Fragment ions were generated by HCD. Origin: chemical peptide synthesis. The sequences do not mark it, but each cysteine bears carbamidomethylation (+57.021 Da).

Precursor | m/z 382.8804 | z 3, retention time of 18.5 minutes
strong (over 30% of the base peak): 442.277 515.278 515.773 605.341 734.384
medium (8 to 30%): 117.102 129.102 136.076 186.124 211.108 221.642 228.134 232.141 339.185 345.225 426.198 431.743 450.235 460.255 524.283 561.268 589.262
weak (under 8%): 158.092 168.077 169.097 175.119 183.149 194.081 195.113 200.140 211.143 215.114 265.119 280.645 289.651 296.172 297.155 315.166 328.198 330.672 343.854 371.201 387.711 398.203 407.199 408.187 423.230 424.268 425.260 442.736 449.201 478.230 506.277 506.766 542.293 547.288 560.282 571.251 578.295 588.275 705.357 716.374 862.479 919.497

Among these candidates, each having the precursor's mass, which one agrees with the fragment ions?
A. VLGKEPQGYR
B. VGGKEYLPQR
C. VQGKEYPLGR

C fits best.

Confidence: very strong, 99%
Peak annotations:
136.08  imm Y
158.09  y1-NH3
175.12  y1
183.15  internal PL-CO
186.12  internal GK
200.14  a2
211.11  b2-NH3
211.14  internal PL
215.11  y2-NH3
221.64  y4²⁺
228.13  b2
232.14  y2
297.16  internal GKE-H2O
315.17  internal GKE
328.20  y3-NH3
345.23  y3
423.23  y7-NH3²⁺
424.27  y4-H2O
431.74  y7²⁺
442.28  y4
460.26  y8²⁺
478.23  internal GKEY
515.28  y9-H2O²⁺
515.77  y9-NH3²⁺
524.28  y9²⁺
542.29  b5
605.34  y5
705.36  b6
716.37  y6-H2O
734.38  y6
862.48  y7
919.50  y8